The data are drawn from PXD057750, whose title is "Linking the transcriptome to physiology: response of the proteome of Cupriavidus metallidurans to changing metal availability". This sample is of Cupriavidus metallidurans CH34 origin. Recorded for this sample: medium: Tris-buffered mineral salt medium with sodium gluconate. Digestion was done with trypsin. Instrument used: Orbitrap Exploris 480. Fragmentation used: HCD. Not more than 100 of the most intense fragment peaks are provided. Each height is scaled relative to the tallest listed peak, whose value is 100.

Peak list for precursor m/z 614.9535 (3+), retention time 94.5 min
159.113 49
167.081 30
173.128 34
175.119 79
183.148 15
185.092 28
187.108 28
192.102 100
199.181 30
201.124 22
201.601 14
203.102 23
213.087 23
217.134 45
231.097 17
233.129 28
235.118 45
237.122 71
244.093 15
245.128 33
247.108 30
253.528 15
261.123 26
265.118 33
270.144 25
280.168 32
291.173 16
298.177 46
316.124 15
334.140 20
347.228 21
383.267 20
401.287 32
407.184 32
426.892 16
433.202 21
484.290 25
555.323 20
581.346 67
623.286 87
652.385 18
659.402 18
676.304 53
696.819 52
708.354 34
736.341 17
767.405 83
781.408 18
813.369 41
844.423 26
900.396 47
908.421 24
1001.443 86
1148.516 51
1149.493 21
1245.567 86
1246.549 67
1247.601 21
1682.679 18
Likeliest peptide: YTSVFPFTSHGEWER
Match probability: 0.99
Monoisotopic mass: 1841.8373 Da; Intensity explained: 36%; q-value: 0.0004; Protein's organism: Cupriavidus metallidurans; Precursor neutral mass: 1841.839 Da; Stretches of unproven order: Y1-T2, S3-V4, G11-E14
Fragment annotation: 623.29 -> y10++, 1001.44 -> y8, 1245.57 -> y10, 175.12 -> y1, 237.12 -> a2, 676.30 -> y5, 696.82 -> y11++, 1148.52 -> y9, 900.40 -> y7, 813.37 -> y6, 265.12 -> b2, 407.18 -> y6++, 247.11 -> b2-H2O, 334.14 -> b3-H2O